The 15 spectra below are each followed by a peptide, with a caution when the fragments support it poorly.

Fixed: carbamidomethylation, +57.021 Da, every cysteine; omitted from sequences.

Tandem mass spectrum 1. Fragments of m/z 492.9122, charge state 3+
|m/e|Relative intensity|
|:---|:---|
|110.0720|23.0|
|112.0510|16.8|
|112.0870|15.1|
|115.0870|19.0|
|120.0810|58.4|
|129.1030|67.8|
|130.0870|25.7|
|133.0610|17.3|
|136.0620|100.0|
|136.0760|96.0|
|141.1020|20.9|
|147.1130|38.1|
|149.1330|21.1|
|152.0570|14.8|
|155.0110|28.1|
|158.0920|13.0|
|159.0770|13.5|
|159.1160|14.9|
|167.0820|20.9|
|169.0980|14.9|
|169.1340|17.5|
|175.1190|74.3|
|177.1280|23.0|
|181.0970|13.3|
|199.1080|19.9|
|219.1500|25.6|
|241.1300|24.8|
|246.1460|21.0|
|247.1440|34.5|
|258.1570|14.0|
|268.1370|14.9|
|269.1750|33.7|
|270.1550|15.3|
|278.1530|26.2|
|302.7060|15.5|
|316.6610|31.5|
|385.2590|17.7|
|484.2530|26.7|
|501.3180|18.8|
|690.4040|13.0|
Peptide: SS(+79.97)PAPPPVYPTKR [40%]; else S(+79.97)SPAPPPVYPTKR [10%]; else SSPAPPPVY(+79.97)PTKR [10%]
The peaks do not settle the modification site.
Fragment assignments under the best match:
imm R-NH3 112.0870
imm Y 136.0760
y1-NH3 158.0920
y1 175.1190
y4 501.3180

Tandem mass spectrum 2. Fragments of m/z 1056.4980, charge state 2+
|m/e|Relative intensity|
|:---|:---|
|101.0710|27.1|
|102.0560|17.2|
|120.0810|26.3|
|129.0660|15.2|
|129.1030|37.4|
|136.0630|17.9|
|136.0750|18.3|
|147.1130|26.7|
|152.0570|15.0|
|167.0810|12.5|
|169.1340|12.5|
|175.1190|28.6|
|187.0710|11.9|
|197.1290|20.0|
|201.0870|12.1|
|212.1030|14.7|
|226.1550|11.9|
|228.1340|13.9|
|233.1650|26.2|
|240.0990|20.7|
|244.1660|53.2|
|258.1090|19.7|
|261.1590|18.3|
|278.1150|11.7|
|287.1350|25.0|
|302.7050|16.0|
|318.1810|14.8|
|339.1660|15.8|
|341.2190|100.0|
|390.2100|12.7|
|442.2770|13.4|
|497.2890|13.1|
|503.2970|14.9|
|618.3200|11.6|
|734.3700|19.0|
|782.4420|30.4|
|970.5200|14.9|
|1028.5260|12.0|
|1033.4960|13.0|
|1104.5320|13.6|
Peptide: IFGESS(+79.97)PSSGLSTPGSVTPPK [45%]; else IFGESSPSS(+79.97)GLSTPGSVTPPK [20%]; else IFGESSPS(+79.97)SGLSTPGSVTPPK [15%]; else IFGES(+79.97)SPSSGLSTPGSVTPPK [5%]
The peaks do not settle the modification site.
Fragment assignments under the best match:
imm E 102.0560
imm F 120.0810
y1-H2O 129.1030
y1 147.1130
y2-H2O 226.1550
a2 233.1650
y2 244.1660
b2 261.1590
b3 318.1810
y3 341.2190
y8 782.4420
y10 970.5200

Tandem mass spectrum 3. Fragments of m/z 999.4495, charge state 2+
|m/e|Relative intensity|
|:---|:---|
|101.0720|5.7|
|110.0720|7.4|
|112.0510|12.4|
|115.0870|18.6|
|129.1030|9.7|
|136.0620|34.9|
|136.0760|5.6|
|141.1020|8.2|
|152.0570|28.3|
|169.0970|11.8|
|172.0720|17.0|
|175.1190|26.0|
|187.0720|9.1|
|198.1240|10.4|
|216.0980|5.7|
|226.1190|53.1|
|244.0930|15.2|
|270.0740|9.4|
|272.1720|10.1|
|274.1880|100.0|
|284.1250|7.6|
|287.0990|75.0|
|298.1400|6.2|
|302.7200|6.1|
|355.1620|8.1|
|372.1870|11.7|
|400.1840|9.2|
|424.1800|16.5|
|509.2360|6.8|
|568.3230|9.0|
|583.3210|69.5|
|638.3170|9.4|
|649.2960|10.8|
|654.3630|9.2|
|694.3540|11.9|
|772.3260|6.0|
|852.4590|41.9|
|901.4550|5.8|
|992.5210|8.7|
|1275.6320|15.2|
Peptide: GNDLPQPADGT(+79.97)PTAPPDVR [99%]
Mass error: -2.4 ppm
Fragment assignments:
imm Q 101.0720
internal PA-CO 141.1020
internal PA 169.0970
b2 172.0720
y1 175.1190
internal AD 187.0720
internal PQ-CO 198.1240
internal PQ 226.1190
internal ADG 244.0930
b3-NH3 270.0740
y2 274.1880
internal PAD 284.1250
b3 287.0990
y3-NH3 372.1870
b4 400.1840
internal PQPAD 509.2360
y5 583.3210
y13-H3PO4++ 638.3170
y6 654.3630
y8 852.4590
y10-H3PO4 992.5210
y13-H3PO4 1275.6320

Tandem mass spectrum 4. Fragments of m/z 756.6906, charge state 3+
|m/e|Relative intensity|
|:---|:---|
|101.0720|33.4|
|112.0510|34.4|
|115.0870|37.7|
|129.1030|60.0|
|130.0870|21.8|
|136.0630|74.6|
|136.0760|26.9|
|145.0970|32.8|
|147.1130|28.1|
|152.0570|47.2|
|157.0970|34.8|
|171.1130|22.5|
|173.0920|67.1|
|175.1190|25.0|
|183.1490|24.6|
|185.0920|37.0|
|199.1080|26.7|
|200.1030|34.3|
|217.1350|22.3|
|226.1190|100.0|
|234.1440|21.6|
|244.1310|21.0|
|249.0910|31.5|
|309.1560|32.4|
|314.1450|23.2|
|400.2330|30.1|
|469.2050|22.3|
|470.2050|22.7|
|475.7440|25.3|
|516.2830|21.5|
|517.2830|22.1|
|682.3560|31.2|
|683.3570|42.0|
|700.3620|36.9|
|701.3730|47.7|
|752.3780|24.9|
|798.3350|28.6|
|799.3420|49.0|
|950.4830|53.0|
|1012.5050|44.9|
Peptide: M(+15.99)TPQPGAS(+79.97)PIIEPTSTSQTTK [55%]
Fragment assignments:
imm Q 101.0720
y1-H2O 129.1030
y1-NH3 130.0870
y1 147.1130
b2-CH4SO 185.0920
b2 249.0910
y9++ 475.7440
y7 752.3780
y9 950.4830

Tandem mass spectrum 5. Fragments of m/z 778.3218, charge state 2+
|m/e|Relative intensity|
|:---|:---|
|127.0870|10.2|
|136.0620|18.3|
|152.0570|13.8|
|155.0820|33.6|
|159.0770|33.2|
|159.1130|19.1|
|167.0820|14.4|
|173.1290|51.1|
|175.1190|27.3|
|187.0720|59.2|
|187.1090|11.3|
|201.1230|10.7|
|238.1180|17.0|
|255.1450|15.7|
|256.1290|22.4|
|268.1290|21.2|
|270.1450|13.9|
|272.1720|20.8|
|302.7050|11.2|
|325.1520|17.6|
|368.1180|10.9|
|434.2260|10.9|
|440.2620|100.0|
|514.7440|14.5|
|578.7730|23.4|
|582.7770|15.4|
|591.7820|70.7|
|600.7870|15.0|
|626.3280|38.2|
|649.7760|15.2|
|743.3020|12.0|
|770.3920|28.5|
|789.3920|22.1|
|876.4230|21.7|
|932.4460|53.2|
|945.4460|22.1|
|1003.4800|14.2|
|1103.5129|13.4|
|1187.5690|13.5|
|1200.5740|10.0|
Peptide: DAAPGTS(+79.97)SYGEPAPR [90%]; else DAAPGT(+79.97)SSYGEPAPR [5%]
The peaks do not settle the modification site.
Mass error: -3.9 ppm
Fragment assignments under the best match:
internal PG-CO 127.0870
internal PG 155.0820
a2 159.0770
y1 175.1190
b2 187.0720
internal PGT-H2O 238.1180
y2-NH3 255.1450
internal PGT 256.1290
y2 272.1720
y4 440.2620
y12-H3PO4++ 600.7870
y6 626.3280
y12++ 649.7760
y7 789.3920
y8 876.4230
y9-H3PO4 945.4460
y11-H3PO4 1103.5129
y12-H3PO4 1200.5740

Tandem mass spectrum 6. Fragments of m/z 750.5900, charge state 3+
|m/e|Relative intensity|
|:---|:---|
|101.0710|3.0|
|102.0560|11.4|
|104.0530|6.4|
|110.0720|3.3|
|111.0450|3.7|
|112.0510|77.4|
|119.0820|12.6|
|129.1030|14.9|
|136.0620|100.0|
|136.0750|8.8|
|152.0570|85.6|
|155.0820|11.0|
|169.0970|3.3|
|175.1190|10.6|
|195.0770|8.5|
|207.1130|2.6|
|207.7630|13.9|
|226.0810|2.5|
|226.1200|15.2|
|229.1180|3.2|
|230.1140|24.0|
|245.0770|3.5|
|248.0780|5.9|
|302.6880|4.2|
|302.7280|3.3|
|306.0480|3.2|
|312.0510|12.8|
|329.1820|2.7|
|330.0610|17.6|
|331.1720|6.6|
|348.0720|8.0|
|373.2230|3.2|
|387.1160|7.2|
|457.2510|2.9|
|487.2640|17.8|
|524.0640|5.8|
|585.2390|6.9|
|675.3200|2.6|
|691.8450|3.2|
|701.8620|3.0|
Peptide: YAEQQGSDDEDES(+79.97)MGVSS(+79.97)R [25%]; else YAEQQGSDDEDES(+79.97)MGVS(+79.97)SR [20%]; else YAEQQGS(+79.97)DDEDESMGVSS(+79.97)R [10%]; else YAEQQGS(+79.97)DDEDESMGVS(+79.97)SR [5%]
The peaks do not settle the modification site.
Fragment assignments under the best match:
imm Q 101.0710
imm E 102.0560
imm M 104.0530
imm Y 136.0750
y1 175.1190
a2 207.1130
y3-H3PO4 331.1720
y5-H3PO4 487.2640
y5 585.2390

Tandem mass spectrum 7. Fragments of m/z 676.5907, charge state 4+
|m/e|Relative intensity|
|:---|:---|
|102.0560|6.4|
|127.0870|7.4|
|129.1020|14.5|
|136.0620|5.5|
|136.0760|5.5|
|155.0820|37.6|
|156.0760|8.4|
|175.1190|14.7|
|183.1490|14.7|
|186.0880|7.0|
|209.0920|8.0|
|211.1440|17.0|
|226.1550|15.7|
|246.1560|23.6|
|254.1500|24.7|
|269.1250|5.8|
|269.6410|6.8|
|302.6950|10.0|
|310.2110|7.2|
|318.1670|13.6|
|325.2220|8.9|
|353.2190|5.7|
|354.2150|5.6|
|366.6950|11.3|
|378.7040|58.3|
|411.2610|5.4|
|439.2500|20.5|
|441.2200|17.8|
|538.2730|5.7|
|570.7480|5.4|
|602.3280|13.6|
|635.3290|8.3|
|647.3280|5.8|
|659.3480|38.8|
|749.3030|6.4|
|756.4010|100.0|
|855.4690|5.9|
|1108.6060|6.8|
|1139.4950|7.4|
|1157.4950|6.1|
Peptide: ASRGS(+79.97)PPPPETPIVEPGVVPGGGIEAR [75%]; else AS(+79.97)RGSPPPPETPIVEPGVVPGGGIEAR [10%]
The peaks do not settle the modification site.
Fragment assignments under the best match:
imm E 102.0560
internal PG-CO 127.0870
internal PG 155.0820
y1 175.1190
internal PI-CO 183.1490
internal PI 211.1440
y2 246.1560
internal PGV 254.1500
internal PGGG 269.1250
b6-H3PO4++ 269.6410
internal PIV 310.2110
b7-H3PO4++ 318.1670
internal PGVV 353.2190
b8-H3PO4++ 366.6950
y8++ 378.7040
internal TPIV 411.2610
b5-H3PO4 441.2200
b6-H3PO4 538.2730
y6 602.3280
b7-H3PO4 635.3290
y7 659.3480
y8 756.4010
y9 855.4690
y12 1108.6060
b11-H2O 1139.4950
b11 1157.4950

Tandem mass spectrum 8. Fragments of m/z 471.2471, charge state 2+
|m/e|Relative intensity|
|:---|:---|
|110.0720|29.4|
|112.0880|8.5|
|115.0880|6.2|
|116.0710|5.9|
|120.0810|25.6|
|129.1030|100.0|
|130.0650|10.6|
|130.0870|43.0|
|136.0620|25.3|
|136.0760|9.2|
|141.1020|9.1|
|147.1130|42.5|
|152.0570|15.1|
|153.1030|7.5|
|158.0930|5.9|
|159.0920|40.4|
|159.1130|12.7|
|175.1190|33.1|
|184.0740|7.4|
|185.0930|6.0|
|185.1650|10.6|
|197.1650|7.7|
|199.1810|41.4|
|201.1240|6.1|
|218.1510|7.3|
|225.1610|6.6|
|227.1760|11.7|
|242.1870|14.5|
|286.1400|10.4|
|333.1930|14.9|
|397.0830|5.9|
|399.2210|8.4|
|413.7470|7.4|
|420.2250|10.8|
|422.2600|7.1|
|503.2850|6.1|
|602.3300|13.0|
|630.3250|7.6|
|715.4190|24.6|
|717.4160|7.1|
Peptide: KLS(+79.97)LSWK [95%]
Mass error: +1.4 ppm
Fragment assignments:
y1-H2O 129.1030
y1-NH3 130.0870
y1 147.1130
imm W 159.0920
b2-NH3 225.1610
b2 242.1870
y2 333.1930
y3 420.2250
parent-H3PO4++ 422.2600
y5-H3PO4 602.3300
y6-H3PO4 715.4190

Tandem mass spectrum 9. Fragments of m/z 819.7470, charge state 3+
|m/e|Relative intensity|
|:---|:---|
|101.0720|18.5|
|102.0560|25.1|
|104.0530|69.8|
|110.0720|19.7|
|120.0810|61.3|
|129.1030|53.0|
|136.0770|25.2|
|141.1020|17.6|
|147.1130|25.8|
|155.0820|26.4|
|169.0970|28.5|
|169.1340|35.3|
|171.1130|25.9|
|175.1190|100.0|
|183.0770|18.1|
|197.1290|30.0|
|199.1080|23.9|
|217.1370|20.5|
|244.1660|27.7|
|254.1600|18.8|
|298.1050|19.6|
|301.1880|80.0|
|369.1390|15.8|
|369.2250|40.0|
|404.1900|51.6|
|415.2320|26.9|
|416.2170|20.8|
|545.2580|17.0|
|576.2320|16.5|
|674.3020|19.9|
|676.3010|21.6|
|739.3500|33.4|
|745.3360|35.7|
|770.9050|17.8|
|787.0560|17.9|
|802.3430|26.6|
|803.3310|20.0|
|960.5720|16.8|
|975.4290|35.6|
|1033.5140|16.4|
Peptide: QEQRPPAPEPAPTPTPVKS(+79.97)PPR [50%]; else QEQRPPAPEPAPTPT(+79.97)PVKSPPR [5%]
The peaks do not settle the modification site.
Fragment assignments under the best match:
a1 101.0720
imm E 102.0560
y1 175.1190
y2-H2O 254.1600
b3-NH3 369.1390
y3 369.2250
y9-H3PO4 960.5720
b9 1033.5140

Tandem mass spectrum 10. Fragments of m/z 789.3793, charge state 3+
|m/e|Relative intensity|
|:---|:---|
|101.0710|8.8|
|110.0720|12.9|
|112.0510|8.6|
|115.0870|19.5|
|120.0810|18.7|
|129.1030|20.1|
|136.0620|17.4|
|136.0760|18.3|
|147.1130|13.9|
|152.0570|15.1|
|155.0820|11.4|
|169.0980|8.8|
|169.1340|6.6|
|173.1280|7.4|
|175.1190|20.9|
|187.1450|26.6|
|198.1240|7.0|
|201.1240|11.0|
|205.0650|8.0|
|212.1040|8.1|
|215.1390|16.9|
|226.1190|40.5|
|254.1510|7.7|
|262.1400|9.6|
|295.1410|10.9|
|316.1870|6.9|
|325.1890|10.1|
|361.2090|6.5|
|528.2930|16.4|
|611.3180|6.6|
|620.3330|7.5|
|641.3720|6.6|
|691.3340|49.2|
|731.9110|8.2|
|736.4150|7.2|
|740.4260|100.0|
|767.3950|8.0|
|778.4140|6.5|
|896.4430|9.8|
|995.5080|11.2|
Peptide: TITPNT(+79.97)PVNGAPQVEFSTAVDK [85%]
Mass error: -1.8 ppm
Fragment assignments:
imm Q 101.0710
imm F 120.0810
y1-H2O 129.1030
y1 147.1130
a2 187.1450
b2 215.1390
internal GAP 226.1190
y2 262.1400
b3 316.1870
internal PQV 325.1890
y3 361.2090
y7 767.3950
y8 896.4430
y9 995.5080

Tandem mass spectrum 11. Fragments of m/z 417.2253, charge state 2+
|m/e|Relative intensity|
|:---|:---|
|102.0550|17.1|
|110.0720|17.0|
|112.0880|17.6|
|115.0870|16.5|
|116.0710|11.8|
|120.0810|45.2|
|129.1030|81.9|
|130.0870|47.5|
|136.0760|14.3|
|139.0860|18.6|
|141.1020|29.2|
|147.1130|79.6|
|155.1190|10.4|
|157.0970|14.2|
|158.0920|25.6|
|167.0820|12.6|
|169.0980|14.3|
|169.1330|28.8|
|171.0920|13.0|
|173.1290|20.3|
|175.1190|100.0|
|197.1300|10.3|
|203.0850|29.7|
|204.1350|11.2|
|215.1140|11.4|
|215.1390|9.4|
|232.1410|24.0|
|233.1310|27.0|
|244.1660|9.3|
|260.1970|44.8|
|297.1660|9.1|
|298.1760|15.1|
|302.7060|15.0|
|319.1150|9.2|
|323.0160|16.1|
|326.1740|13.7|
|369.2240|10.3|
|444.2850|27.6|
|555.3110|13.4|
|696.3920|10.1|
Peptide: M(+15.99)IEPSLK [98%]
Mass error: -0.5 ppm
Fragment assignments:
imm E 102.0550
y1-H2O 129.1030
y1-NH3 130.0870
y1 147.1130
b2-CH4SO 197.1300
a2 233.1310
y2 260.1970
internal PSL 298.1760
y4 444.2850
y5-H2O 555.3110

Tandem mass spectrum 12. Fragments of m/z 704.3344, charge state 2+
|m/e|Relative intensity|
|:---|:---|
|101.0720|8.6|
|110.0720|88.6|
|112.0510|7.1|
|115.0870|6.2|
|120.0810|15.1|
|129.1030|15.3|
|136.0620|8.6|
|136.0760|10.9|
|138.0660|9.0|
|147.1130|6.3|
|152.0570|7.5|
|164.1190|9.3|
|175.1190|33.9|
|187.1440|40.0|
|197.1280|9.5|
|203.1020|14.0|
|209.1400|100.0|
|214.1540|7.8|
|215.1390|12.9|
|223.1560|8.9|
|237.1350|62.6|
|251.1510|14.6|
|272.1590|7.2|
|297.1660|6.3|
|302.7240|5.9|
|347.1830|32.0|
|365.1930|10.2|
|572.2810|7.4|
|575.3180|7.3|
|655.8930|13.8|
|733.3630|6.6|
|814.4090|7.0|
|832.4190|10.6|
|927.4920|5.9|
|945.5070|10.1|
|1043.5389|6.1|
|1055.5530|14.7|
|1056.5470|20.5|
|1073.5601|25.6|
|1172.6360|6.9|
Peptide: HVQIT(+79.97)SSGTLER [35%]; else HVQITS(+79.97)SGTLER [35%]; else HVQITSS(+79.97)GTLER [30%]
The peaks do not settle the modification site.
Fragment assignments under the best match:
imm Q 101.0720
imm H 110.0720
y1 175.1190
internal TL-CO 187.1440
internal TL-H2O 197.1280
a2 209.1400
internal TL 215.1390
b2 237.1350
internal GTL 272.1590
b3-H2O 347.1830
b3 365.1930
y5 575.3180
y8-H3PO4 832.4190
y9-H3PO4 945.5070
y10-H3PO4 1073.5601
y11-H3PO4 1172.6360

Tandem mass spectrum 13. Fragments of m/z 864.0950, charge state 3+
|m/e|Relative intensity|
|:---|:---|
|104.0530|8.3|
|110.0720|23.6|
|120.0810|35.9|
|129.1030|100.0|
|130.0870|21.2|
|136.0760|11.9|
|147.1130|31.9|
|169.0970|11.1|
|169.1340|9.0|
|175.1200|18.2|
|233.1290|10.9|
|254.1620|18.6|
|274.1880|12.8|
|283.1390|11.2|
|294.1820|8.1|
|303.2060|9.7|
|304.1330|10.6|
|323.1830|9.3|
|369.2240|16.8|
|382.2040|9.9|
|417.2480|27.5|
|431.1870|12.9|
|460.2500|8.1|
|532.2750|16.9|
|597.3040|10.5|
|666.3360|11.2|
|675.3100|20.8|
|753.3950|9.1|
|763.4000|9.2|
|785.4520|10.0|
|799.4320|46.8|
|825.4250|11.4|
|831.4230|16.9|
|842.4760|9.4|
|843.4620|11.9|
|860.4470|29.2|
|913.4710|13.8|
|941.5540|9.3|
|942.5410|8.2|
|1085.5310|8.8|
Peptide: KLNSQTIGVM(+15.99)ITAS(+79.97)HNPAVDNGVK [60%]; else KLNSQTIGVM(+15.99)IT(+79.97)ASHNPAVDNGVK [30%]
The peaks do not settle the modification site.
Fragment assignments under the best match:
imm M 104.0530
imm H 110.0720
y1-H2O 129.1030
y1-NH3 130.0870
y1 147.1130
internal NPA 283.1390
y3 303.2060
internal GVM(+15.99) 304.1330
y4 417.2480
internal NSQT 431.1870
y5 532.2750
b7 785.4520
y8 799.4320
b8 842.4760
y9 913.4710
b9 941.5540

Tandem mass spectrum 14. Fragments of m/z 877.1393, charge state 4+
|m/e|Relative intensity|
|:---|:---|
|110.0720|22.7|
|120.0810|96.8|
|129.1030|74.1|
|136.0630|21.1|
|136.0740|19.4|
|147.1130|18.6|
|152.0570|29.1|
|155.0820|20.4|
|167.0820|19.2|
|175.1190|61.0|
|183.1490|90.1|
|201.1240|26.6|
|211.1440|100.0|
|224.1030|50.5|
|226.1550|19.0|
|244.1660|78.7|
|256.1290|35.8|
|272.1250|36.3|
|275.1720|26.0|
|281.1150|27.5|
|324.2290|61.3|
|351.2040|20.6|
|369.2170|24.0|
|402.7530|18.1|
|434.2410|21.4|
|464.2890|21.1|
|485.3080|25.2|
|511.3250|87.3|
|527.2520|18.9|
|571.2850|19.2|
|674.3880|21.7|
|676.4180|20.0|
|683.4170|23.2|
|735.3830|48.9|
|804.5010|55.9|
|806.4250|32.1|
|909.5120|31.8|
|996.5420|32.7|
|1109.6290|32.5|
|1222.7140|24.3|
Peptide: TS(+79.97)TISSVGTGTDTATNTATNHNSGDDLASCTVLR [10%]; else TSTISS(+79.97)VGTGTDTATNTATNHNSGDDLASCTVLR [10%]; else TSTIS(+79.97)SVGTGTDTATNTATNHNSGDDLASCTVLR [5%]; else T(+79.97)STISSVGTGTDTATNTATNHNSGDDLASCTVLR [5%]
The peaks do not settle the modification site.
Fragment assignments under the best match:
imm H 110.0720
y1 175.1190
b3-H3PO4 272.1250
y6 735.3830
y7 806.4250

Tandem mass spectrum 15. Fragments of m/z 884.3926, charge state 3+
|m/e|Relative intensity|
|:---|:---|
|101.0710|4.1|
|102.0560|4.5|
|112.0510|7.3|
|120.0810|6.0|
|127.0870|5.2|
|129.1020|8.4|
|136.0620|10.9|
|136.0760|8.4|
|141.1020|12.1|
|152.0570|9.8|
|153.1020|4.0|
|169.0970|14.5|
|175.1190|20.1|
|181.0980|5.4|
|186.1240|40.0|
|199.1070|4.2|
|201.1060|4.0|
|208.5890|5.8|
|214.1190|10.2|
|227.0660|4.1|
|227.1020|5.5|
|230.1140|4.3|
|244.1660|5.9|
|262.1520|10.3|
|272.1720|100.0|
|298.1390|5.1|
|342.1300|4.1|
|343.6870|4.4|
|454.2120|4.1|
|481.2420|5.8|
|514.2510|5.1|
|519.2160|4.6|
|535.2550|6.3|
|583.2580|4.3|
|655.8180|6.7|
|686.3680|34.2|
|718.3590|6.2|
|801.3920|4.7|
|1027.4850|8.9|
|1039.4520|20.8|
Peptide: APPSQPGT(+79.97)PAEPMPPMQEVQGGDPR [85%]
Mass error: +0.1 ppm
Fragment assignments:
imm Q 101.0710
imm E 102.0560
a2 141.1020
b2 169.0970
y1 175.1190
y2 272.1720
internal PAE 298.1390
internal PPMQ 454.2120
b5 481.2420
internal PPMQE 583.2580
y12++ 655.8180
b8-H3PO4 718.3590

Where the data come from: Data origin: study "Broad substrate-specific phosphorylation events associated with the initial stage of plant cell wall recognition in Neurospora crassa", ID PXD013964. Sample organism: Neurospora crassa. The peptides come from proteins digested with trypsin. Measurements were performed with Q Exactive as the instrument.